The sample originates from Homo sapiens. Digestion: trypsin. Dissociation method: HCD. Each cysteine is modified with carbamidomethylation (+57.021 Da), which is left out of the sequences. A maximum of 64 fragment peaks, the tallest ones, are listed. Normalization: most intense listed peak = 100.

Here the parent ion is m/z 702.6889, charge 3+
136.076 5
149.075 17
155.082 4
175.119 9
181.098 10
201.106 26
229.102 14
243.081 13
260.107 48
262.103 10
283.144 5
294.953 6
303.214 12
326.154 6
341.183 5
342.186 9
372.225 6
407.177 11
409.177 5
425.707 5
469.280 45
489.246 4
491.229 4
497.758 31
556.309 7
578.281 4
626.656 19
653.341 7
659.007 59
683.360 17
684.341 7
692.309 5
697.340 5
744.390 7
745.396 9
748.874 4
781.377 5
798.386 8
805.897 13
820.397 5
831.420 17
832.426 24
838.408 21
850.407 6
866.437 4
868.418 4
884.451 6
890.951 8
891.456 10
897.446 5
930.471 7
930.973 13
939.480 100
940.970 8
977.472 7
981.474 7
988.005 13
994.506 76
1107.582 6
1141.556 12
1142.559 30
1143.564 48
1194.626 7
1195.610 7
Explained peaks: y1 at 175.119; y2 at 303.214; y5 at 683.360; y5²⁺ at 342.186; y6 at 798.386; y7 at 897.446; y8 at 994.506; y8²⁺ at 497.758; y9 at 1107.582; y10 at 1194.626; y13²⁺ at 748.874; y14²⁺ at 805.897; y16²⁺ at 890.951; y17²⁺ at 939.480; y17³⁺ at 626.656; y18²⁺ at 988.005; y18³⁺ at 659.007; b2 at 229.102; b3 at 326.154; b7 at 697.340; y8-NH3 at 977.472; y8-NH3²⁺ at 489.246; y17-H2O²⁺ at 930.471; y17-NH3²⁺ at 930.973; a2 at 201.106; int. PG at 155.082; y16²⁺ 13C at 891.456
Possible sequences:
1. MPPGINSSQSLPVDNHEKR (0.99)
Calculated mass: 2105.0324 Da
Matched intensity: 53%
Backbone bonds with an ion: 14 of 18
Measured neutral mass: 2105.045 Da
Order not fixed by the main ion series: G4-I5, S8-Q9, N15-E17